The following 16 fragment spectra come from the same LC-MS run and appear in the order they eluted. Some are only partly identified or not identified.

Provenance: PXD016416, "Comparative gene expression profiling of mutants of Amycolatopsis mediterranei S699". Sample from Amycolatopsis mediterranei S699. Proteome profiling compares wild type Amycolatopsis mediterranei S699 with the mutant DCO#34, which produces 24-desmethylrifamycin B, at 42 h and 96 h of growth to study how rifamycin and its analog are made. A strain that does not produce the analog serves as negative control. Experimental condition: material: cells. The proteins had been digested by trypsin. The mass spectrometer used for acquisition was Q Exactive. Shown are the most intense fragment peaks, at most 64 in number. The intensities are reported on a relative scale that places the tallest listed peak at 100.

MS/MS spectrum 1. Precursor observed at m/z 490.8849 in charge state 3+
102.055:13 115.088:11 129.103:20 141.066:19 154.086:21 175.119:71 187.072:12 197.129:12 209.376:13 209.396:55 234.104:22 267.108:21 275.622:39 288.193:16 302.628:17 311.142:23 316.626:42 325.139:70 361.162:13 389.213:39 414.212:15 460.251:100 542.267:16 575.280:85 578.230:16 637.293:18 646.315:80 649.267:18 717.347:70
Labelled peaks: none made
Putative IDs: unknown
Precursor neutral mass: 1469.633 Da

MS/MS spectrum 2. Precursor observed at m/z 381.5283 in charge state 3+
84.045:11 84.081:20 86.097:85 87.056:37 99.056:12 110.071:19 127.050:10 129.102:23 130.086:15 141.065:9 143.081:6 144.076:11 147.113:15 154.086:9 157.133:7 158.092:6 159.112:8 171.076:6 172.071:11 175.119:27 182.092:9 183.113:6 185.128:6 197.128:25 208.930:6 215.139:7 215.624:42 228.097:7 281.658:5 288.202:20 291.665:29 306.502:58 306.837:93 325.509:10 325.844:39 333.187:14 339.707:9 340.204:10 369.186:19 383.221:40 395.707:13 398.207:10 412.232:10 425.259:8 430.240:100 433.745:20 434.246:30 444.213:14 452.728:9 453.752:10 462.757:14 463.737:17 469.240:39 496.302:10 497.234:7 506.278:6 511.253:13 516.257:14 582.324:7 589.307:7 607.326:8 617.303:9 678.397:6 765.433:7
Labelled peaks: none made
Putative IDs: no confident match
Precursor neutral mass: 1141.563 Da

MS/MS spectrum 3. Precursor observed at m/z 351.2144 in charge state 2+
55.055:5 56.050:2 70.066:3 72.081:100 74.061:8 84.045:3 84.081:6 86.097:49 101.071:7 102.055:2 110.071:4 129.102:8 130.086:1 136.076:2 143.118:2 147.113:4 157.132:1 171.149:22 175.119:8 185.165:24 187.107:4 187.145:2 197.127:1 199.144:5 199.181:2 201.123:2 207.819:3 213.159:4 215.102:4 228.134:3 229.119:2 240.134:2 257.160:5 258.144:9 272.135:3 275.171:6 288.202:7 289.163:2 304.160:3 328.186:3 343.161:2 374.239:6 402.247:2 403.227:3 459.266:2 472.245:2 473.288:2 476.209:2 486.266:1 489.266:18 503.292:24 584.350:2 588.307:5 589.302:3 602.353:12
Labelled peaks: none made
Putative IDs: unknown
Precursor neutral mass: 700.414 Da

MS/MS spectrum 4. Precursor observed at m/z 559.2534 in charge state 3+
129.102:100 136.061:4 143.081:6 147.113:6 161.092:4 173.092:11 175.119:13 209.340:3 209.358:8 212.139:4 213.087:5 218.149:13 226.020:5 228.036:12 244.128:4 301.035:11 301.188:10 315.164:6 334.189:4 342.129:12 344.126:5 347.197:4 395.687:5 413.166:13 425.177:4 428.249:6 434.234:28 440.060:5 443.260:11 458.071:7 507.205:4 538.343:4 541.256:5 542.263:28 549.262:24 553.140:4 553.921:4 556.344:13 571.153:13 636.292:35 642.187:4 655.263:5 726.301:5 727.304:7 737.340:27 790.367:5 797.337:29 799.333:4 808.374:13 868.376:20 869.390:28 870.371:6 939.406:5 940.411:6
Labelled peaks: none made
Putative IDs: not identified
Precursor neutral mass: 1674.738 Da

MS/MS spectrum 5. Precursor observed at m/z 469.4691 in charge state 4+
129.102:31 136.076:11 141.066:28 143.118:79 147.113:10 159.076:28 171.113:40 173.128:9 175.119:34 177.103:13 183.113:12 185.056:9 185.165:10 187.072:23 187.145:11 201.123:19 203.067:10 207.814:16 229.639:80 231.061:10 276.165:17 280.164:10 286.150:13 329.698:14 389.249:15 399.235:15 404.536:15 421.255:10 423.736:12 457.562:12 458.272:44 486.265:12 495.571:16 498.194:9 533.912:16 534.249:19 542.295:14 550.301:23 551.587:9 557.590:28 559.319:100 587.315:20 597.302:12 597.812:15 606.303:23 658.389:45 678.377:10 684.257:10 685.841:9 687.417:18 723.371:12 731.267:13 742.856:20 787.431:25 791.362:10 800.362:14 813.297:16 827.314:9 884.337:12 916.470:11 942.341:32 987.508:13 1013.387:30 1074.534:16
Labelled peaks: none made
Putative IDs: not identified
Precursor neutral mass: 1873.847 Da

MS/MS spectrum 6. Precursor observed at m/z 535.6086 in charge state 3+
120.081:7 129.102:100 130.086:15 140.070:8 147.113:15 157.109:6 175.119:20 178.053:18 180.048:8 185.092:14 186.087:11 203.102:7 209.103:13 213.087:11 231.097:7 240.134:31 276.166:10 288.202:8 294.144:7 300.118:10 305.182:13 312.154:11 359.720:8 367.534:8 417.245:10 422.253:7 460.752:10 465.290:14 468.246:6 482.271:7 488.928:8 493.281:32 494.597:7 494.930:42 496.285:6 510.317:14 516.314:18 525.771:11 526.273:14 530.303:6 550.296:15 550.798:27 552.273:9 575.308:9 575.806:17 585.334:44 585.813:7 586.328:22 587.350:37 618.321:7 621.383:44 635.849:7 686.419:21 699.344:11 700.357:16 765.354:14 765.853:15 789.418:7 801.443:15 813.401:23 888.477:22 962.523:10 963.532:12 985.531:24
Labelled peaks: none made
Putative IDs: unidentified
Precursor neutral mass: 1603.804 Da

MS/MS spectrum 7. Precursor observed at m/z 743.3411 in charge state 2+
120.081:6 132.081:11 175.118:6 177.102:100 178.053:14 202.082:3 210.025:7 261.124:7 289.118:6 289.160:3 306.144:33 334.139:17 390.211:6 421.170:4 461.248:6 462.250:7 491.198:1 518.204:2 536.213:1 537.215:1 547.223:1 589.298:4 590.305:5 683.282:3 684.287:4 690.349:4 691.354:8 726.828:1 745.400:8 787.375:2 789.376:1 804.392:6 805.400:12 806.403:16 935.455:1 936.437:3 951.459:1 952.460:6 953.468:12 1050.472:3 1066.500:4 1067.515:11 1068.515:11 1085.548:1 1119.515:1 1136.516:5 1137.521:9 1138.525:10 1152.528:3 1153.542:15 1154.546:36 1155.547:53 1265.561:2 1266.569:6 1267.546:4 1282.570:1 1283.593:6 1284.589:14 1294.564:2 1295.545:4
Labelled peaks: none made
Putative IDs: no confident match
Precursor neutral mass: 1484.668 Da

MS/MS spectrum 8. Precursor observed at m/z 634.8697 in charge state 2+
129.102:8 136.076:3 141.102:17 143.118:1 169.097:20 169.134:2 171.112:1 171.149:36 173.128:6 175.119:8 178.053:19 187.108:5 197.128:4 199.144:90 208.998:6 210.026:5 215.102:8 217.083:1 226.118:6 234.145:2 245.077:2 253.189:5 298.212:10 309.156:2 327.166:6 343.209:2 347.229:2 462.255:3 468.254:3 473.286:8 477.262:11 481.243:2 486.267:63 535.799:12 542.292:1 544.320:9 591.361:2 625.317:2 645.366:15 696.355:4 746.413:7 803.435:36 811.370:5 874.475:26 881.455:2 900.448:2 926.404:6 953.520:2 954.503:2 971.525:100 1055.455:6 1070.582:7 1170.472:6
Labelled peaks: none made
Putative IDs: unassigned
Precursor neutral mass: 1267.725 Da
Part of the spectrum fits: VDEDDAYDLSK, 2+, precursor 635.28. Ions: 215.102: b2, 234.145: y2, 347.229: y3, 462.255: y4, 625.317: y5, 696.355: y6, 926.404: y8, 1055.455: y9, 1170.472: y10

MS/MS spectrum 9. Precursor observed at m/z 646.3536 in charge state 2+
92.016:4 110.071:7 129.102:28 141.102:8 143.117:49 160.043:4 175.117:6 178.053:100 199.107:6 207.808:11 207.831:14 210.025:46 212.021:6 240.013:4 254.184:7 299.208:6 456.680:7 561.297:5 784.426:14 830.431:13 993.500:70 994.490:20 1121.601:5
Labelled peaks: none made
Putative IDs: not identified
Precursor neutral mass: 1290.693 Da

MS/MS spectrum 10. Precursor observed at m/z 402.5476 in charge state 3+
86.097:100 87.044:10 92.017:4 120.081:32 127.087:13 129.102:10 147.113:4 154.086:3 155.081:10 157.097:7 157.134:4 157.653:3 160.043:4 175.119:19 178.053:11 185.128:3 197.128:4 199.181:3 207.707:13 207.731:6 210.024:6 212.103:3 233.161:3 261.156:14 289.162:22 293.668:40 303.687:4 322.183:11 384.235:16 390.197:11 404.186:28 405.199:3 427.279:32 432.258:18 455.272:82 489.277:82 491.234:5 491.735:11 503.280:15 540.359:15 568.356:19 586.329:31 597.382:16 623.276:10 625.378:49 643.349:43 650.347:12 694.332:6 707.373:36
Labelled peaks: none made
Putative IDs: unknown
Precursor neutral mass: 1204.621 Da

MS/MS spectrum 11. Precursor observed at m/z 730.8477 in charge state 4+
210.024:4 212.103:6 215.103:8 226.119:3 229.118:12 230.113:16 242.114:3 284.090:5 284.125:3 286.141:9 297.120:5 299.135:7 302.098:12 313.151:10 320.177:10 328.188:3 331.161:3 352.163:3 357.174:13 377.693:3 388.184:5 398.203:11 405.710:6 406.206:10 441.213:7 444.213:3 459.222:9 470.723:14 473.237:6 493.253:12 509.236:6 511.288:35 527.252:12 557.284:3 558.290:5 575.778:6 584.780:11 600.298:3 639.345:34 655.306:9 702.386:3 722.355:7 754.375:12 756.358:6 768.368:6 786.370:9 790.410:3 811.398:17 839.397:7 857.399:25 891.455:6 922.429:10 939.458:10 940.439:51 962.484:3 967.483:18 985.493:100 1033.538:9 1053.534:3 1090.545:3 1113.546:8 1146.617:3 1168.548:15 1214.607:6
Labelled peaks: none made
Putative IDs: no reliable match
Precursor neutral mass: 2919.362 Da

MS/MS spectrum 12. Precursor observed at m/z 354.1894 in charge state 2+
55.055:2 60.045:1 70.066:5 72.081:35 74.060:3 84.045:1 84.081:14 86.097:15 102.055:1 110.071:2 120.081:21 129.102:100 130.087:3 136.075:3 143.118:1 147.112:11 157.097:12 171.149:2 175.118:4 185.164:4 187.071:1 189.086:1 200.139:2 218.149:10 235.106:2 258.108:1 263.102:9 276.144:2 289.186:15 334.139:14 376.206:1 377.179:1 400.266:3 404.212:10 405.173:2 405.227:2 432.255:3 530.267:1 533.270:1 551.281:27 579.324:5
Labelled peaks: 147.112: y1 +K, 218.149: y2 +A, 289.186: y3 +A, 404.212: y4 +D, 551.281: y5 +F, 276.144: y5^2, 157.097: b2 +GV, 130.087: y1-17, 200.139: y2-18, 533.270: y5-18, 129.102: a2, 187.071: int DA, 235.106: int FD-28, 258.108: int DAA, 263.102: int FD, 334.139: int FDA, 405.173: int FDAA, 72.081: immonium V, 84.081: immonium K-17, 120.081: immonium F
Putative IDs:
- GVFDAAK (prob. 0.90)
Formula: C32H50N8O10
Theoretical neutral mass: 706.3650 Da
Precursor neutral mass: 706.364 Da

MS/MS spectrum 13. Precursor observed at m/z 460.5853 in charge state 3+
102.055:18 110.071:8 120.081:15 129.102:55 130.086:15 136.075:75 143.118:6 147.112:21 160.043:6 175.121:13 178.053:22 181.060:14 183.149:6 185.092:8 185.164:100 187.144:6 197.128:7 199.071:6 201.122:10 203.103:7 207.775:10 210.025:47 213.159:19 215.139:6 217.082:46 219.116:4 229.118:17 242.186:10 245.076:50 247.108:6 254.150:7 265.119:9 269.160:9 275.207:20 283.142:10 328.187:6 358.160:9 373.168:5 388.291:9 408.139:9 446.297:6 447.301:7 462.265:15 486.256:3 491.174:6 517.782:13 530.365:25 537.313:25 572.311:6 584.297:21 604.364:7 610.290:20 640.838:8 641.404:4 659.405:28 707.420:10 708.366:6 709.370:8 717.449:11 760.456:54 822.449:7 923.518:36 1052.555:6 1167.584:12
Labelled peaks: 175.121: y1 +R, 1052.555: y8, 1167.584: y9 +D, 584.297: y9^2, 640.838: y10^2 +L, 213.159: b2 +VL, 328.187: b3 +D, 486.256: b5 +TG, 517.782: y8-18^2, 923.518: b8-18, 462.265: b8-18^2, 185.164: a2, 136.075: immonium Y
Putative IDs:
- VLDTGLWRYTR (prob. 0.50)
Precursor neutral mass: 1378.734 Da

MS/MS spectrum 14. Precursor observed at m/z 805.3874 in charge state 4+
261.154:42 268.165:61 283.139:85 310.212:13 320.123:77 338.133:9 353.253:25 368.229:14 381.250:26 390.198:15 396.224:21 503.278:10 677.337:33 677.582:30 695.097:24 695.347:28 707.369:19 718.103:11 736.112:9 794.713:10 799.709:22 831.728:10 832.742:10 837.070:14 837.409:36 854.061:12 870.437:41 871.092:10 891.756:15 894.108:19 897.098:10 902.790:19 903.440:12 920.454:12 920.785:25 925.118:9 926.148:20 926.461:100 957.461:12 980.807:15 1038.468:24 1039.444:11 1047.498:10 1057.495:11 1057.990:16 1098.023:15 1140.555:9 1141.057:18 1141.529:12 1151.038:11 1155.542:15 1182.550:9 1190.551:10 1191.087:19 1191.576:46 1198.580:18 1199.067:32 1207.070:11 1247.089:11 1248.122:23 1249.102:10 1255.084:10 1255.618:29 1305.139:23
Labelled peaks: none made
Putative IDs: no peptide assigned
Precursor neutral mass: 3217.520 Da

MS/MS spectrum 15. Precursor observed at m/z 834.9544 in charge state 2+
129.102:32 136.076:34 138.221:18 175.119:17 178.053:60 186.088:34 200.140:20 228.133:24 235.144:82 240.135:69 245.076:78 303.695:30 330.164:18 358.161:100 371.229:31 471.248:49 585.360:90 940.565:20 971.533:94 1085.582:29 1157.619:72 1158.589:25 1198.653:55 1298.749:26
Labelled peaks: 971.533: y9, 1085.582: y10 +N, 1198.653: y11 +L, 245.076: b2 +DE, 358.161: b3 +L, 471.248: b4 +L, 129.102: y1-18, 371.229: y7-18^2, 330.164: a3, 200.140: int LN-28, 228.133: int LN
Putative IDs:
- DELLLNPDELAVTVK (prob. 0.90)
Formula: C74H125N17O26
Theoretical neutral mass: 1667.8982 Da
Precursor neutral mass: 1667.894 Da

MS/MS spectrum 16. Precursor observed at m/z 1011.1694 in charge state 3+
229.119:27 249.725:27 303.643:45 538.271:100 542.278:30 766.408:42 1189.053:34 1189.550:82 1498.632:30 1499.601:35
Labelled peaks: 538.271: y4, 1498.632: y13, 1189.053: y22^2, 542.278: b5, 229.119: int VE, 1189.550: y22^2 isotope
Putative IDs:
- EAVELLPQLGALADLPTGM(+15.99)AADWDPEHR (prob. 0.60)
Precursor neutral mass: 3030.486 Da